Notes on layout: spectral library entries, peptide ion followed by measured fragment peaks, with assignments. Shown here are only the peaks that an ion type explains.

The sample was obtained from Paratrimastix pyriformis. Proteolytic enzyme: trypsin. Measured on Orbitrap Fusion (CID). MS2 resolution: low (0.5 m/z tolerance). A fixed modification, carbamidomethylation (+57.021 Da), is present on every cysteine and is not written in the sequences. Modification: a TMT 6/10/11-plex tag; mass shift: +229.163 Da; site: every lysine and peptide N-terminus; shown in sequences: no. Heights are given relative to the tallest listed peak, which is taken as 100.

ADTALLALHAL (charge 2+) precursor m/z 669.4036
322.29, 3 = y3-H2O
340.23, 11 = y3
416.32, 5 = b2
453.22, 4 = y4
524.39, 5 = y5
568.28, 70 = b9²⁺
588.21, 3 = b4
603.79, 100 = b10²⁺
637.32, 2 = y6
660.40, 18 = precursor-H2O²⁺
701.34, 8 = b5
814.48, 11 = b6
885.52, 27 = b7
922.51, 3 = y9
998.72, 55 = b8
999.79, 1 = b8 13C
Certainty: 99%

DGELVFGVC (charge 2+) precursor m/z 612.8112
179.07, 28 = y1
278.18, 4 = y2
335.12, 15 = y3
482.15, 62 = y4
483.08, 5 = y4 13C
531.20, 2 = b3
581.30, 7 = y5
603.84, 7 = precursor-H2O²⁺
644.35, 7 = b4
743.36, 67 = b5
890.56, 34 = b6
947.50, 21 = b7
1046.67, 100 = b8
Certainty: 99%